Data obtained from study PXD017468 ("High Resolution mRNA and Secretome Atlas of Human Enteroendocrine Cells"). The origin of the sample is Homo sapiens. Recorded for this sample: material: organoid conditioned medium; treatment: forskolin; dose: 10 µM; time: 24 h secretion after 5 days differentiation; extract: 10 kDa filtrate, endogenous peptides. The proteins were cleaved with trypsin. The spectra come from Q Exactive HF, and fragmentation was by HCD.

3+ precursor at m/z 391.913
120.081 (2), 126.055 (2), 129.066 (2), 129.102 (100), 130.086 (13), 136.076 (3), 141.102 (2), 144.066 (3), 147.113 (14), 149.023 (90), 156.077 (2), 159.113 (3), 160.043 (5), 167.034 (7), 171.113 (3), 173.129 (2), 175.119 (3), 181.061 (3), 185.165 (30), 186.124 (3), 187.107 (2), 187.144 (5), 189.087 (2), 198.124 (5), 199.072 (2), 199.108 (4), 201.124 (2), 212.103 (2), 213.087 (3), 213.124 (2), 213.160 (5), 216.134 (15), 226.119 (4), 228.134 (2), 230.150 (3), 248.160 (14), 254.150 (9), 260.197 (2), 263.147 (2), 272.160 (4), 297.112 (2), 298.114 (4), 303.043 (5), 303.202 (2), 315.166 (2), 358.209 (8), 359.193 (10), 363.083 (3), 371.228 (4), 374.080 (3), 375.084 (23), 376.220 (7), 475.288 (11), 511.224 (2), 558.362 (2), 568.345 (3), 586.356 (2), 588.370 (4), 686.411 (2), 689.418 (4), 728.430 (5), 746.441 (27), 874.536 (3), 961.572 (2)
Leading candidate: LVSKGTLVQTK (very strong)
Modifications: none
Elemental formula: C52H96N14O16
Theoretical neutral mass: 1172.7129 Da
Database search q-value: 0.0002
Residues the ladder does not order: L1-V2
Fragment annotation:
147.11 y1
248.16 y2
376.22 y3
475.29 y4
588.37 y5
689.42 y6
746.44 y7
874.54 y8
961.57 y9
213.16 b2
586.36 b6
129.10 y1-H2O
130.09 y1-NH3
230.15 y2-H2O
358.21 y3-H2O
359.19 y3-NH3
728.43 y7-H2O
568.35 b6-H2O
185.17 a2
558.36 a6
254.15 GTL-H2O internal
272.16 GTL internal
371.23 GTLV internal